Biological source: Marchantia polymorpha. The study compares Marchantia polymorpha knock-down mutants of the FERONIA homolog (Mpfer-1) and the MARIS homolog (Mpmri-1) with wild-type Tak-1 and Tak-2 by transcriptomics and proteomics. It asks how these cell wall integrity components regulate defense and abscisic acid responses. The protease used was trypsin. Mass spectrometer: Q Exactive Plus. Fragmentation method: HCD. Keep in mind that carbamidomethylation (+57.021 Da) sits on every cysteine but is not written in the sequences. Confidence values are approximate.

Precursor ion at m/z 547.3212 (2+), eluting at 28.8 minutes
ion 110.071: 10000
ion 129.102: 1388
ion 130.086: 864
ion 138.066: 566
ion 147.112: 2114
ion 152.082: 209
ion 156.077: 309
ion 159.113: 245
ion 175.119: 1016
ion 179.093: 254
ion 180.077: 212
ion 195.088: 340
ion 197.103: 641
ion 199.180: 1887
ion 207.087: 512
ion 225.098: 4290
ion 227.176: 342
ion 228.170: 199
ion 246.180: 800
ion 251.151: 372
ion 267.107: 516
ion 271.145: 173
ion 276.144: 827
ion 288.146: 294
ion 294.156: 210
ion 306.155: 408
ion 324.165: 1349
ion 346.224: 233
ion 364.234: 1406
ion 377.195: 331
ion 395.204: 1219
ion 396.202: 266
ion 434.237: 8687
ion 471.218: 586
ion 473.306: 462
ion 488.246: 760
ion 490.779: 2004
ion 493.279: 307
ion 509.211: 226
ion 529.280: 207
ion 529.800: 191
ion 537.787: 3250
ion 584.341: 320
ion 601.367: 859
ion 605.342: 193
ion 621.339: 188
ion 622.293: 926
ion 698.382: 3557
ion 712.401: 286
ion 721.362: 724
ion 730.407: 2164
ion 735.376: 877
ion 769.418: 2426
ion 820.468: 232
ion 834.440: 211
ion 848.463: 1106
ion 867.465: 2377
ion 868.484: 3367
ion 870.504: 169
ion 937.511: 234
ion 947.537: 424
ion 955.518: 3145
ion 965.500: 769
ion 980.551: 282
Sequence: ILHEQGGIVK 0.99
Modified residues: none
Precursor error: -1.2 ppm
Cleavages seen: 8 of 9
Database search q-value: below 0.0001
Protein: Glutamate dehydrogenase (AXG93_4080s1010, A0A176VW80)
Taxon: Marchantia polymorpha
Measured neutral mass: 1092.628 Da
Peaks accounted for: 110.071 [imm. H] | 129.102 [y1-H2O] | 130.086 [y1-NH3] | 147.112 [y1] | 199.180 [a2] | 227.176 [b2] | 228.170 [y2-H2O] | 246.180 [y2] | 251.151 [internal-LH] | 267.107 [internal-HE] | 346.224 [b3-H2O] | 364.234 [b3] | 434.237 [y8^2] | 473.306 [y5] | 490.779 [y9^2] | 493.279 [b4] | 584.341 [y6-NH3] | 601.367 [y6] | 621.339 [b5] | 712.401 [y7-H2O] | 730.407 [y7] | 735.376 [b7] | 820.468 [a8] | 848.463 [b8] | 867.465 [y8] | 947.537 [b9] | 980.551 [y9]
Likely co-fragmented peptide: HSVAPIPSER/2 at m/z 546.79, with 175.119 [y1] | 225.098 [b2] | 324.165 [b3] | 395.204 [b4] | 488.246 [y4] | 605.342 [b6] | 698.382 [y6] | 769.418 [y7] | 868.484 [y8] | 955.518 [y9]